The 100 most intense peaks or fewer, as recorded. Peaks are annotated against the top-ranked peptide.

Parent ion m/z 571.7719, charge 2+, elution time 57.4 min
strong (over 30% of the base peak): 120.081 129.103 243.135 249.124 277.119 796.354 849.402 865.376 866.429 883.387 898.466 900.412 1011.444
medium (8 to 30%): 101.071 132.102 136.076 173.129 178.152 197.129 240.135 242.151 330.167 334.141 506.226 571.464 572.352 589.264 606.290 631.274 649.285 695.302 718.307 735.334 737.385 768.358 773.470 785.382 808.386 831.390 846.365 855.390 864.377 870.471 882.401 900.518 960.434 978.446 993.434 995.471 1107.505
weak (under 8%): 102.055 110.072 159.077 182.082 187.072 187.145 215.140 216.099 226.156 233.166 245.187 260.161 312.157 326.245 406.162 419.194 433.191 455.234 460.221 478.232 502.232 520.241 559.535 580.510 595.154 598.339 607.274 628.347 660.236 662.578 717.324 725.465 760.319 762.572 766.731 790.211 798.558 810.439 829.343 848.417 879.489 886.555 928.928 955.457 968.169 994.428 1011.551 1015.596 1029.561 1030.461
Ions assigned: 101.07: imm(Q); 102.06: imm(E); 120.08: imm(F); 132.10: y1; 216.10: int(SQ); 242.15: y2-H2O; 243.14: y2-NH3; 249.12: a2; 260.16: y2; 277.12: b2; 330.17: y3-NH3; 406.16: b3; 433.19: b7-H2O++; 478.23: int(KDFS); 506.23: b8++; 520.24: int(EKDF); 631.27: b5-H2O; 649.29: b5; 737.39: y6; 768.36: a6; 796.35: b6; 848.42: y7-H2O; 849.40: y7-NH3; 855.39: a7; 865.38: b7-H2O; 866.43: y7; 883.39: b7; 978.45: y8-NH3; 993.43: b8-H2O; 995.47: y8; 1011.44: b8
First choice: FEEKDFSQI
Reliability: 0.99
Mods: none; Chemical formula: C52H75N11O18; Monoisotopic mass: 1141.5292 Da; Precursor mass error: +0.1 ppm; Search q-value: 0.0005; Taxon: Homo sapiens; Order taken from the database: K4-D5

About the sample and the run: The sample was obtained from Homo sapiens. Sample conditions: strain: ECN90 beta-cell line; material: pancreatic beta cells; treatment: interferon-alpha; fraction: even HPLC fractions pool. Protease: none. The mass spectrometer used for acquisition was Q Exactive HF.